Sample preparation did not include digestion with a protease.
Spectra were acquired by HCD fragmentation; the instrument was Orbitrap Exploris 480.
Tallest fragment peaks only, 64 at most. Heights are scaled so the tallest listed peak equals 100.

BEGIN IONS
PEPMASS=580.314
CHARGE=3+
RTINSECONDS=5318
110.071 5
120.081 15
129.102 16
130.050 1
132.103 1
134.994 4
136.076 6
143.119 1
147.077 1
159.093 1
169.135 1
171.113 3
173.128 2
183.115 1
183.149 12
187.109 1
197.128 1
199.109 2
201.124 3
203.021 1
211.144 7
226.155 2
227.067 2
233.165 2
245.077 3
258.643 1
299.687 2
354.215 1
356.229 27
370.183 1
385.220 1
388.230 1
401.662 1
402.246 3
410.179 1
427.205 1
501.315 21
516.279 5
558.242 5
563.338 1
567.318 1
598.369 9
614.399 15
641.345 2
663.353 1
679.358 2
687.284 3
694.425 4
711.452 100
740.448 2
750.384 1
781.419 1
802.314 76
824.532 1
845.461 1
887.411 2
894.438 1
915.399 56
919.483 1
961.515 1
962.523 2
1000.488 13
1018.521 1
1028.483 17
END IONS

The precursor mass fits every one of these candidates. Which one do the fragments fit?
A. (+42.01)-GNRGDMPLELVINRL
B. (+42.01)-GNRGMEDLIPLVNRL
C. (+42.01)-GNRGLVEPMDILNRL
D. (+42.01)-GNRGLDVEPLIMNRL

Option B. The b and y ions that match come to 5 for A, 15 for B, 4 for C and 4 for D.

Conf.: 0.99
Fragment assignments:
m/z 132.103: y(1)
m/z 402.246: y(3)
m/z 501.315: y(4)
m/z 614.399: y(5)
m/z 711.452: y(6)
m/z 356.229: y(6)^2
m/z 824.532: y(7)
m/z 370.183: b(3)
m/z 427.205: b(4)
m/z 558.242: b(5)
m/z 687.284: b(6)
m/z 802.314: b(7)
m/z 401.662: b(7)^2
m/z 915.399: b(8)
m/z 1028.483: b(9)
m/z 385.220: y(3)-17
m/z 694.425: y(6)-17
m/z 410.179: b(4)-17
m/z 1000.488: a(9)
m/z 183.149: int. IP-28
m/z 211.144: int. IP
m/z 227.067: int. ED-18
m/z 245.077: int. ED